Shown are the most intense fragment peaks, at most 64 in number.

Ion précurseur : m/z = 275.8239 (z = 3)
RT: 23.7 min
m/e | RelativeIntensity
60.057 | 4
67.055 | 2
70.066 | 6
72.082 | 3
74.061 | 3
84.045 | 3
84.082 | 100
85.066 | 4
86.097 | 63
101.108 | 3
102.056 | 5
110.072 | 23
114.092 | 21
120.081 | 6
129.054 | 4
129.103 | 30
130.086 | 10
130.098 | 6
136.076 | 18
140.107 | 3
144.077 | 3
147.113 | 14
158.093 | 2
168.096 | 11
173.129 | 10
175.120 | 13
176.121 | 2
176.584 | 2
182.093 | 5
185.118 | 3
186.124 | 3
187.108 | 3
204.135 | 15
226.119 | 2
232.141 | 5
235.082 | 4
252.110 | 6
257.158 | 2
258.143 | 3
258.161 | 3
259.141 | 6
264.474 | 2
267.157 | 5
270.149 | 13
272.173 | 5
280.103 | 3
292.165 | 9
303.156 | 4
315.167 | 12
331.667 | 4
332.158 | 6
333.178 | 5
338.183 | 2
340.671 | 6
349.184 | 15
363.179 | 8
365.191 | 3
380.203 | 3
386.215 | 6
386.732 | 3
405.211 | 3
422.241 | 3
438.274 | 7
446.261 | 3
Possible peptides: {"KNHLEGK": "very high, 99%"}
Theoretical neutral mass: 824.4505 Da | Precursor mass error: -0.7 ppm | Intensity explained: 65% | Bonds covered: 6 of 6 | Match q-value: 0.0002 | Neutral mass: 824.450 Da | Residues the ladder does not order: none
Annotation:
- 74.061: y1++
- 84.045: immonium E-H2O
- 84.082: immonium K-NH3
- 86.097: immonium L/I
- 101.108: a1
- 102.056: immonium E
- 110.072: immonium H
- 129.103: y1-H2O
- 130.086: y1-NH3
- 147.113: y1
- 182.093: b3-NH3++
- 186.124: y2-H2O
- 187.108: y2-NH3
- 204.135: y2
- 226.119: b2-NH3
- 270.149: parent-NH3+++
- 292.165: y5++
- 303.156: b5-NH3++
- 315.167: y3-H2O
- 331.667: b6-NH3++
- 333.178: y3
- 340.671: y6-NH3++
- 349.184: y6++
- 363.179: b3-NH3
- 365.191: internal NHL
- 380.203: b3
- 446.261: y4

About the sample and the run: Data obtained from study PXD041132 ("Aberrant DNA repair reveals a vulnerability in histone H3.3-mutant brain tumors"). The sample was taken from Homo sapiens. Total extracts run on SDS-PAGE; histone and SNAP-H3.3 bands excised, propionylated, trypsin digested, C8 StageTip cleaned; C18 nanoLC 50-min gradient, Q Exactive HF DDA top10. Sample details: strain: U2OS; material: cells (histone gel bands from total extract). The peptides result from digestion with trypsin. Fragment spectra were generated by HCD and measured on Q Exactive HF.